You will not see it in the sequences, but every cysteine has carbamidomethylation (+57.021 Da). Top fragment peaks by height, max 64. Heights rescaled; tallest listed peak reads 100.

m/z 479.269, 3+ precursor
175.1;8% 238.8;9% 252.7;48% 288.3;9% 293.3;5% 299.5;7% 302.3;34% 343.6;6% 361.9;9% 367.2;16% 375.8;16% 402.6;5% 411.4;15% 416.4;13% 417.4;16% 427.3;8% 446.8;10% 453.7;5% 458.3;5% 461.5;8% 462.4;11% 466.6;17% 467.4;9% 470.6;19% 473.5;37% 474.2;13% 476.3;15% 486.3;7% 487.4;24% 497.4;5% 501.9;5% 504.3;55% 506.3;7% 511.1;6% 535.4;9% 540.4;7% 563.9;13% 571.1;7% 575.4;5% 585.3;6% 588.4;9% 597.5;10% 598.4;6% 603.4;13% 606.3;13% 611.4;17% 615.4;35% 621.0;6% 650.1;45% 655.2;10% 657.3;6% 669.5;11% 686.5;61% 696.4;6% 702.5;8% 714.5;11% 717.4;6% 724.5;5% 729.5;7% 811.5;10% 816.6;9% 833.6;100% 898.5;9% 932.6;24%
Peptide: HSAAHVFAQALKR, probability 0.99
Elemental formula: C64H102N22O16; Intensity explained: 68%; Bonds covered: 11 of 12; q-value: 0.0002; Order not fixed by the main ion series: L11-K12
Peak assignments: 175.1 is y1 | 416.4 is y3 | 487.4 is y4 | 615.4 is y5 | 686.5 is y6 | 833.6 is y7 | 417.4 is y7^2 | 932.6 is y8 | 535.4 is y9^2 | 571.1 is y10^2 | 606.3 is y11^2 | 650.1 is y12^2 | 367.2 is b4 | 504.3 is b5 | 252.7 is b5^2 | 603.4 is b6 | 302.3 is b6^2 | 375.8 is b7^2 | 411.4 is b8^2 | 597.5 is y5-H2O | 669.5 is y6-NH3 | 816.6 is y7-NH3 | 486.3 is b5-H2O | 585.3 is b6-H2O | 293.3 is b6-H2O^2 | 501.9 is b10-H2O^2 | 476.3 is a5 | 473.5 is parent-H2O^3

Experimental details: The proteins were cleaved with trypsin. Instrument | Orbitrap Fusion Lumos. Low-resolution MS/MS; allow 0.5 m/z on fragment masses.